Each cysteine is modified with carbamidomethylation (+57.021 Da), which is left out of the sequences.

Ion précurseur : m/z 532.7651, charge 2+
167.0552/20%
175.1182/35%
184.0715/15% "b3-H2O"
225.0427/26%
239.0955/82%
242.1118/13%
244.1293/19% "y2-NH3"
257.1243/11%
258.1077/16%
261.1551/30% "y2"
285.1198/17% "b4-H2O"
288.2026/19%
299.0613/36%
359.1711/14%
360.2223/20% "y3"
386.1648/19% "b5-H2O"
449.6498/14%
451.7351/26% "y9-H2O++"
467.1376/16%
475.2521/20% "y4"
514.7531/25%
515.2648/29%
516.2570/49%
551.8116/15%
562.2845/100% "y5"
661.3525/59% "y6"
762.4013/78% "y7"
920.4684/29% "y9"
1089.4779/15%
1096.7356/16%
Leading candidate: GSGTTVSDVNK (99%)
Modifications: none | Molecular formula: C42H73N13O19 | Monoisotopic mass: 1063.5146 Da | Backbone bonds with an ion: 7 of 10 | Protein match: Signal recognition particle protein (ffh, O67615) | Location: 396-406 | Neutral mass: 1063.516 Da | Residues the ladder does not order: G1-S2, G3-T4, N10-K11

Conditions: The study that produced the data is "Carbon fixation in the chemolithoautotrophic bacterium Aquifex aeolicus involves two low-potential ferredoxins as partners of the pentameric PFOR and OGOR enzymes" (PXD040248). The sample was sourced from Aquifex aeolicus. The sample: strain: VF5; material: cells; medium: SME mineral medium with thiosulfate under H2/CO2; time: late exponential phase; extract: total protein extract (5% SDS), S-Trap digestion. The enzyme used for digestion was trypsin. Instrument and fragmentation method: Q Exactive, HCD.